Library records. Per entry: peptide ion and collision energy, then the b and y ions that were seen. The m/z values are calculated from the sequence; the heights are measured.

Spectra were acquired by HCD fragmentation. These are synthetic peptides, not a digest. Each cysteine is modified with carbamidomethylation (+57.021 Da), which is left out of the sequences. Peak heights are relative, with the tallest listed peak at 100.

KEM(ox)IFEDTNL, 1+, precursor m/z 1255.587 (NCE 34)
> 246.145, 12 "y2"
> 258.145, 48 "b2"
> 347.193, 7 "y3"
> 405.180, 85 "b3"
> 518.264, 100 "b4"
> 665.333, 67 "b5"
> 738.330, 23 "y6"
> 794.375, 67 "b6"
> 909.402, 99 "b7"
> 1010.450, 26 "b8"
> 1124.493, 41 "b9"

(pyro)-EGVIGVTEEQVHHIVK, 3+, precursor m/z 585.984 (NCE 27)
> 147.113, 3 "y1"
> 246.181, 2 "y2"
> 268.129, 3 "b3"
> 381.213, 7 "b4"
> 438.235, 13 "b5"
> 496.324, 3 "y4"
> 559.801, 3 "y9^2"
> 610.325, 41 "y10^2"
> 633.383, 3 "y5"
> 659.859, 16 "y11^2"
> 688.370, 100 "y12^2"
> 732.452, 2 "y6"
> 744.912, 8 "y13^2"
> 755.886, 1 "b14^2"
> 860.510, 1 "y7"
> 989.553, 2 "y8"

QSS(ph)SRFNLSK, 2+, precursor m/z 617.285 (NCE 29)
> 147.113, 66 "y1"
> 216.098, 8 "b2"
> 234.145, 100 "y2"
> 347.229, 20 "y3"
> 383.096, 6 "b3"
> 426.240, 34 "y7^2"
> 444.174, 5 "b7^2"
> 509.740, 10 "y8^2"
> 851.473, 29 "y7"
> 1018.472, 6 "y8"
> 1087.457, 8 "b9"

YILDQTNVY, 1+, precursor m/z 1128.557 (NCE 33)
> 182.081, 4 "y1"
> 277.155, 100 "b2"
> 281.150, 5 "y2"
> 390.239, 16 "b3"
> 395.193, 4 "y3"
> 505.266, 29 "b4"
> 633.324, 11 "b5"
> 734.372, 13 "b6"
> 848.415, 8 "b7"
> 947.483, 7 "b8"

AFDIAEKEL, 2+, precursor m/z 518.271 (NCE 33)
> 132.102, 15 "y1"
> 219.113, 59 "b2"
> 261.145, 2 "y2"
> 334.140, 100 "b3"
> 389.239, 57 "y3"
> 447.224, 5 "b4"
> 518.282, 27 "y4"
> 589.319, 64 "y5"
> 647.304, 2 "b6"
> 702.403, 26 "y6"
> 817.430, 50 "y7"
> 904.441, 8 "b8"
> 964.499, 4 "y8"

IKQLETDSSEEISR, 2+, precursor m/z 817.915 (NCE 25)
> 242.186, 60 "b2"
> 370.245, 40 "b3"
> 483.329, 20 "b4"
> 612.372, 40 "b5"
> 697.326, 20 "y12^2"
> 761.373, 80 "y13^2"
> 807.384, 60 "y7"
> 828.446, 20 "b7"
> 922.411, 40 "y8"
> 1023.459, 100 "y9"
> 1152.501, 80 "y10"
> 1265.586, 80 "y11"
> 1393.644, 60 "y12"

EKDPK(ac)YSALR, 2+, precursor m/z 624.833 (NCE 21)
> 175.119, 7 "y1"
> 258.145, 14 "b2"
> 288.203, 2 "y2"
> 373.172, 71 "b3"
> 438.751, 31 "y7^2"
> 446.272, 13 "y4"
> 496.264, 16 "y8^2"
> 560.311, 14 "y9^2"
> 609.336, 12 "y5"
> 640.330, 2 "b5"
> 779.441, 3 "y6"
> 876.494, 100 "y7"
> 991.521, 73 "y8"

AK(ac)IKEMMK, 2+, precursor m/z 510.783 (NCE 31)
> 147.113, 9 "y1"
> 242.150, 19 "b2"
> 278.153, 3 "y2"
> 355.234, 3 "b3"
> 390.211, 18 "y6^2"
> 409.194, 3 "y3"
> 475.264, 8 "y7^2"
> 612.372, 3 "b5"
> 666.331, 7 "y5"
> 743.412, 5 "b6"
> 779.415, 100 "y6"
> 874.453, 3 "b7"

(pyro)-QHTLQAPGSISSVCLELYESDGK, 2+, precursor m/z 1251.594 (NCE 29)
> 147.113, 5 "y1"
> 204.134, 13 "y2"
> 249.098, 7 "b2"
> 319.161, 4 "y3"
> 350.146, 42 "b3"
> 406.193, 19 "y4"
> 463.230, 39 "b4"
> 535.236, 16 "y5"
> 591.289, 100 "b5"
> 662.326, 99 "b6"
> 698.299, 22 "y6"
> 811.383, 14 "y7"
> 903.432, 6 "b9"
> 920.935, 7 "y17^2"
> 940.426, 15 "y8"
> 1053.510, 6 "y9"
> 1213.541, 26 "y10"
> 1312.609, 6 "y11"
> 1399.641, 7 "y12"
> 1486.673, 16 "y13"
> 1599.757, 7 "y14"
> 1840.863, 56 "y17"
> 1911.900, 14 "y18"

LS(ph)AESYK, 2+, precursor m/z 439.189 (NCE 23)
> 147.113, 15 "y1"
> 281.090, 31 "b2"
> 310.176, 9 "y2"
> 352.127, 1 "b3"
> 397.208, 28 "y3"
> 481.169, 4 "b4"
> 526.251, 22 "y4"
> 597.288, 71 "y5"
> 764.286, 100 "y6"

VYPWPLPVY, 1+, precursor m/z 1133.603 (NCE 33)
> 263.139, 17 "b2"
> 281.150, 3 "y2"
> 360.192, 12 "b3"
> 378.202, 100 "y3"
> 491.286, 6 "y4"
> 546.271, 4 "b4"
> 588.339, 38 "y5"
> 643.324, 5 "b5"
> 756.408, 7 "b6"
> 774.419, 7 "y6"
> 871.471, 17 "y7"
> 952.529, 3 "b8"
> 1034.535, 5 "y8"